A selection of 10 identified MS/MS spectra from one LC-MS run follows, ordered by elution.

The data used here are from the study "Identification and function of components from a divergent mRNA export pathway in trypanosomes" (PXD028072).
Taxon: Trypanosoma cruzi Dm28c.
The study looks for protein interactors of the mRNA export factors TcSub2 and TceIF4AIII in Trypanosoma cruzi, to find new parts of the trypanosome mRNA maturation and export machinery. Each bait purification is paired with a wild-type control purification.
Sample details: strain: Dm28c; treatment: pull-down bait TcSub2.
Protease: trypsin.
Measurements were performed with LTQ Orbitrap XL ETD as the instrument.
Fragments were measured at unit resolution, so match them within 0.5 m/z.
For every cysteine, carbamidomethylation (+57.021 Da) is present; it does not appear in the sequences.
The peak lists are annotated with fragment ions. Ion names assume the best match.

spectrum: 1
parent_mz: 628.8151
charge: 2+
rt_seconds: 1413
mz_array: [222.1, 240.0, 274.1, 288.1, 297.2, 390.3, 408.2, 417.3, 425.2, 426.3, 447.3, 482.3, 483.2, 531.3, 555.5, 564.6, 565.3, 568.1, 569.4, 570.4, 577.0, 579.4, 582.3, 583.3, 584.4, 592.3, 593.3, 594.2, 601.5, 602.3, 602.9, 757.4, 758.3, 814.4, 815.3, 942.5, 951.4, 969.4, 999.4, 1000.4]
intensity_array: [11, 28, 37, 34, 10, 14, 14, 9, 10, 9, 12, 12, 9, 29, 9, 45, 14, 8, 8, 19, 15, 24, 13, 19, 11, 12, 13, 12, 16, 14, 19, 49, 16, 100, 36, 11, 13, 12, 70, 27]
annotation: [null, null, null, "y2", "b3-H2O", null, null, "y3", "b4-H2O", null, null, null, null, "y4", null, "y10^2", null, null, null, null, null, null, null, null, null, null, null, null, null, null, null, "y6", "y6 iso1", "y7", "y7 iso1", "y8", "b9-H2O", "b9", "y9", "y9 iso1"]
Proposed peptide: EKGQGPENEIR 99%
Stretches of unproven order: P6-E7, I10-R11

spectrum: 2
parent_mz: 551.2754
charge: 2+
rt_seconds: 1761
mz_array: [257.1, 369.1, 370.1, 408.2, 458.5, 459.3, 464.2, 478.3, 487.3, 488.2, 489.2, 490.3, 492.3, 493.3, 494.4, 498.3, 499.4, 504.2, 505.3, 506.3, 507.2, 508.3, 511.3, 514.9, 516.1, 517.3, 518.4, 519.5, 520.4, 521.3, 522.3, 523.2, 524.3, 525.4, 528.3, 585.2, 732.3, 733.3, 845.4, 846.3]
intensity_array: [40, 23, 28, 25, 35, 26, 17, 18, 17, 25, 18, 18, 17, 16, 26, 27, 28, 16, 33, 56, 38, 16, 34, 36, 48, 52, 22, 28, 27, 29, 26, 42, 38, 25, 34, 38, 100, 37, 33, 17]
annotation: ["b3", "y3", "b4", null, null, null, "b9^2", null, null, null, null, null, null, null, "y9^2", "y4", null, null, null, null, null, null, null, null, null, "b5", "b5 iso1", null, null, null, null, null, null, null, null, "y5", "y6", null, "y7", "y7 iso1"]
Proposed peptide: NAAIFSEHGR 99%
Stretches of unproven order: H8-G9

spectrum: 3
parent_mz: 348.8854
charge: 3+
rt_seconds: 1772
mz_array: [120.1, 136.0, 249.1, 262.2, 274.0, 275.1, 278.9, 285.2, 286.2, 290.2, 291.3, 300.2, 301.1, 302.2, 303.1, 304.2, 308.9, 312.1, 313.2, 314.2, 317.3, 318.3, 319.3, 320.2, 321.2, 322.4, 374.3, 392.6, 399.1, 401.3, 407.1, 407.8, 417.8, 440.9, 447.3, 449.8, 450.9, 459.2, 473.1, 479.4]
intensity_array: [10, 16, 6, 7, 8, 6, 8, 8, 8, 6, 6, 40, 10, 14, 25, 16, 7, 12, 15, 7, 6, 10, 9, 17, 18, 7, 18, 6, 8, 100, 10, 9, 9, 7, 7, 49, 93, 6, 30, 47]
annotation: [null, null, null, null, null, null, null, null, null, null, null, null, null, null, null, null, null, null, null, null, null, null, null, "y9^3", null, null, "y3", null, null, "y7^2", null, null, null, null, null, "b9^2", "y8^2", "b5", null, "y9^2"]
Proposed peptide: SGVTNIVVKK 99%
Stretches of unproven order: T4-N5, I6-V7, V8-K9

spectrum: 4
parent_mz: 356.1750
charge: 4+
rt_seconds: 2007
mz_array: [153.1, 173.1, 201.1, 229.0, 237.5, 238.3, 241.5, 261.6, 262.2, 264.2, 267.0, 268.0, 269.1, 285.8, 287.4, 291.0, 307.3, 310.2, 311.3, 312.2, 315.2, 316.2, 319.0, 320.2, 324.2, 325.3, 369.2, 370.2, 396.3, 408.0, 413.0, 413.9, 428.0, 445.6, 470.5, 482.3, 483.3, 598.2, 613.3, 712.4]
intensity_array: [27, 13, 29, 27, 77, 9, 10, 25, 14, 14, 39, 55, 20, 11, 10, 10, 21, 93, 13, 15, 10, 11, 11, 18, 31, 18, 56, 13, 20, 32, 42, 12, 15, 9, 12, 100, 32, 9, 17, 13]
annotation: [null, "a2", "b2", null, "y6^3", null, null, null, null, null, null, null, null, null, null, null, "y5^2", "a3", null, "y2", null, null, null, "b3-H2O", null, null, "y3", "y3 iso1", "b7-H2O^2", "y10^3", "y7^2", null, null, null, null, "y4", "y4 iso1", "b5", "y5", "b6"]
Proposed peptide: SLHEMNPMLGHR 99%
Stretches of unproven order: S1-L2, H3-M5, H11-R12

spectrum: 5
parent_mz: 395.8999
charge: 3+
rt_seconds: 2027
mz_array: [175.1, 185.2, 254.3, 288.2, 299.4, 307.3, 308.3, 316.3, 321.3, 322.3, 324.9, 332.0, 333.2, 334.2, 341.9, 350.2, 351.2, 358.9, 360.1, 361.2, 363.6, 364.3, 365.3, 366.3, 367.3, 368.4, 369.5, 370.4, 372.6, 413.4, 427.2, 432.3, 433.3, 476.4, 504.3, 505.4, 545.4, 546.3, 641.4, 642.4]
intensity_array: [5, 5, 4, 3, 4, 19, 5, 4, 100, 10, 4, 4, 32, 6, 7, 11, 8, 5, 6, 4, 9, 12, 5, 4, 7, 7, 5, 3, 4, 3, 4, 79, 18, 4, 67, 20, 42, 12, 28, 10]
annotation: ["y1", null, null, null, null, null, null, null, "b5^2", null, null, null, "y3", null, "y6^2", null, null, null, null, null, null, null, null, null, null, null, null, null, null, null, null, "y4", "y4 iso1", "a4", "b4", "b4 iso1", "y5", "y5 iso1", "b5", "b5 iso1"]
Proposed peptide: RAYLHLVGTR 99%
Stretches of unproven order: R1-L4, G8-T9

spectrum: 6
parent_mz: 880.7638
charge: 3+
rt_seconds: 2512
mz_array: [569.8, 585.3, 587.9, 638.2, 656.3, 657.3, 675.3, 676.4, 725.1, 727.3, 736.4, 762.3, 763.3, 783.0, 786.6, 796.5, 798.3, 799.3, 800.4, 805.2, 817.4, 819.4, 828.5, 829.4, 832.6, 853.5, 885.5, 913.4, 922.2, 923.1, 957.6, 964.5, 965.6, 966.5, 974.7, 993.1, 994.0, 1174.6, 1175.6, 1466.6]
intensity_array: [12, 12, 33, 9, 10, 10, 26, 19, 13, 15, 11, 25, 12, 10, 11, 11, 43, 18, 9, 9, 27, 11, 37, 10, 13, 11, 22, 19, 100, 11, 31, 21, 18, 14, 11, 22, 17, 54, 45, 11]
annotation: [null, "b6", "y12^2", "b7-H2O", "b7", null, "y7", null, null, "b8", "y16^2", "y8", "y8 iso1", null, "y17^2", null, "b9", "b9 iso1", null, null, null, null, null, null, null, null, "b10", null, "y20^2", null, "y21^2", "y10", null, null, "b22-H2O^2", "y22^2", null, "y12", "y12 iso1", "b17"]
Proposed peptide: AEEPSAAAASPSTGPAAPITTSPSTSGAR 90%
Stretches of unproven order: A1-A6, P11-S12, G14-A17, P18-I19, P23-R29

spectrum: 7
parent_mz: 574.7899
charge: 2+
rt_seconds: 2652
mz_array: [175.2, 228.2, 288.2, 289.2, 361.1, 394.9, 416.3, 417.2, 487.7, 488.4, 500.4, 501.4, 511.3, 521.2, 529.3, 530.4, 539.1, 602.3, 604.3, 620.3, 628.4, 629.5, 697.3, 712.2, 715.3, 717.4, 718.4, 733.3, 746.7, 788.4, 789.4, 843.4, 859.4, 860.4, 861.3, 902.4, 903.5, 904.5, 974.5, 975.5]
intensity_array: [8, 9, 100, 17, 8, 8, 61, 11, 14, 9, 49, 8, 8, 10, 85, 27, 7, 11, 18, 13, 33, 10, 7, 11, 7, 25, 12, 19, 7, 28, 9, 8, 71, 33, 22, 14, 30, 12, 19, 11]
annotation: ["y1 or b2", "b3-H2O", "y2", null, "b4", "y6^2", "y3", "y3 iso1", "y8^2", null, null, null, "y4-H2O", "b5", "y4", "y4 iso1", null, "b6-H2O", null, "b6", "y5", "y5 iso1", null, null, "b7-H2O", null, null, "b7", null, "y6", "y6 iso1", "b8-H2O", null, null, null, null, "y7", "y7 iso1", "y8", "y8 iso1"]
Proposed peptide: SSADCVLQLR 99%
Stretches of unproven order: L9-R10

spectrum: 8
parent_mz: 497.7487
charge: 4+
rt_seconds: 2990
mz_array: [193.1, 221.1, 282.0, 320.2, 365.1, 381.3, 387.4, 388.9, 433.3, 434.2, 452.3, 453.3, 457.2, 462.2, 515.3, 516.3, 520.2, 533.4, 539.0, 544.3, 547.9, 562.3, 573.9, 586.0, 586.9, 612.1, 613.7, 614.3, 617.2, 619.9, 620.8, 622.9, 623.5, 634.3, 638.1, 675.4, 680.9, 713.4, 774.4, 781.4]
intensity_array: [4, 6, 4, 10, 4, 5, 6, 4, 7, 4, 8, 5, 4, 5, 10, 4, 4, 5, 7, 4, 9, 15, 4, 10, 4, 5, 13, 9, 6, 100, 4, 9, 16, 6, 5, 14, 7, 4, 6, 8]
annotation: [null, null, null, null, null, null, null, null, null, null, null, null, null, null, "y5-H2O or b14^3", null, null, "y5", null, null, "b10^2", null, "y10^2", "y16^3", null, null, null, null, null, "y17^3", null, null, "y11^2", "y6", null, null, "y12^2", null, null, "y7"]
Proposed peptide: MTRPAADVDHLFTSAMPK 99%
Stretches of unproven order: R3-A6, D9-H10, S14-K18

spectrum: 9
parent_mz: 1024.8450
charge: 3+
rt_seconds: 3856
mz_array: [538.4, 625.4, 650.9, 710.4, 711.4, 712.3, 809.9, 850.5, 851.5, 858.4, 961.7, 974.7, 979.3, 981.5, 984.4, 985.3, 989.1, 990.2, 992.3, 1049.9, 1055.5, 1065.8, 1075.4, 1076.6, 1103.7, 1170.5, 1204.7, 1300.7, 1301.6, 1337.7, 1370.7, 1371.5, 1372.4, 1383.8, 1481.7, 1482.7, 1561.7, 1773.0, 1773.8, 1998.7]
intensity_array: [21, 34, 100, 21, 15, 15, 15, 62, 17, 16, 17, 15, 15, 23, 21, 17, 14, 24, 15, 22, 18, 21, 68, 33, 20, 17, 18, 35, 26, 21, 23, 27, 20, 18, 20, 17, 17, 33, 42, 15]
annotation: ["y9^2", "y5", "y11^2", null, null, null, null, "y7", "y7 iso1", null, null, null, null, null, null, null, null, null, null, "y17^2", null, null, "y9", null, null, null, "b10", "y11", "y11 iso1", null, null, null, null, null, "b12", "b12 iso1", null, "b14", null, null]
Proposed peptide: IVPEIFFETQNYYQPQPQPQPQPQR 90%
Stretches of unproven order: I1-E8, T9-Q10, N11-Y12, Y13-Q14, P15-Q16, P17-Q18, P19-Q20, P21-R25

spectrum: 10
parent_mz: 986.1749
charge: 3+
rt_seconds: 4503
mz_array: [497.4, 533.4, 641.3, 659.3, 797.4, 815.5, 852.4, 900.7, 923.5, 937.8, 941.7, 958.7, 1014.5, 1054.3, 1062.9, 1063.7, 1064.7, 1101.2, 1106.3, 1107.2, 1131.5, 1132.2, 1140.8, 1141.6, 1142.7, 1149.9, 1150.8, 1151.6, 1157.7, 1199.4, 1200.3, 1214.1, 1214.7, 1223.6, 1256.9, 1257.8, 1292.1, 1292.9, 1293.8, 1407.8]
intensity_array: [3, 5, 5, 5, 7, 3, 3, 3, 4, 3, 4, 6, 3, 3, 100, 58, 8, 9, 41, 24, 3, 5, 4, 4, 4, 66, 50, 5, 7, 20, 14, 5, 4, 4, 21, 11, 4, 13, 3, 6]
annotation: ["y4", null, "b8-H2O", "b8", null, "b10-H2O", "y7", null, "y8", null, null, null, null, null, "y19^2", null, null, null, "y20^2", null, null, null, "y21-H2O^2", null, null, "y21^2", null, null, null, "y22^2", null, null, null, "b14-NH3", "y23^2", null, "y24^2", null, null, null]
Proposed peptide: TSGGAADVSSPPVNFTTEALMALLEPKPR 90%
Stretches of unproven order: T1-A5, P11-M21, L23-E25, P26-R29